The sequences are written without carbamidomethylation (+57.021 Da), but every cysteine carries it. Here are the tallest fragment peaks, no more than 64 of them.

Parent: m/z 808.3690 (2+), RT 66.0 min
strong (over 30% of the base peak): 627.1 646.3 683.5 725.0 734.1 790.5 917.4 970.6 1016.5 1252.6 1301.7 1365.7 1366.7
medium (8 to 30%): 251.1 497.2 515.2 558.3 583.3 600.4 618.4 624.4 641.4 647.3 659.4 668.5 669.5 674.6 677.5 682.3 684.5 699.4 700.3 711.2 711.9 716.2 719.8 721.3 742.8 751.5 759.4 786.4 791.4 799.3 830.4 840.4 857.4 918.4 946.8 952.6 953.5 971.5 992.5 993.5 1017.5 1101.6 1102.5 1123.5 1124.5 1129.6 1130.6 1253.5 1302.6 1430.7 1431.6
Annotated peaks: y(2) 251.1 | y(4)-H2O 497.2 | y(4) 515.2 | b(6)-NH3 583.3 | b(6) 600.4 | y(5) 646.3 | y(5)+i 647.3 | b(7)-NH3 682.3 | b(7) 699.4 | b(7)+i 700.3 | y(6) 759.4 | b(8) 786.4 | parent-H2O^2 799.3 | y(7) 830.4 | b(9)-NH3 840.4 | b(9) 857.4 | y(8) 917.4 | y(8)+i 918.4 | b(10)-H2O 952.6 | b(10)-NH3 953.5 | b(10) 970.6 | b(10)+i 971.5 | y(9) 1016.5 | y(9)+i 1017.5 | b(11) 1101.6 | b(11)+i 1102.5 | y(10) 1129.6 | y(10)+i 1130.6 | b(12) 1252.6 | b(12)+i 1253.5 | y(12) 1301.7 | y(12)+i 1302.6 | b(13) 1365.7 | b(13)+i 1366.7 | y(13) 1430.7 | y(13)+i 1431.6
Putative peptide: NAEGDIVSAIMELTM plus a sodium ion in place of a proton (+21.982 Da), site not determined (0.90)
Protein's organism: Chlamydomonas reinhardtii
Neutral mass: 1614.723 Da

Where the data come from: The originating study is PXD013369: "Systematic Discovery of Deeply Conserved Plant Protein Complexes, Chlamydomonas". Sampled organism(s): Chlamydomonas reinhardtii. The sample: run type: fraction series; material: whole cells; fraction: 50. The enzyme used for digestion was trypsin. Precursor fragmentation: CID. Fragment tolerance: 0.5 m/z.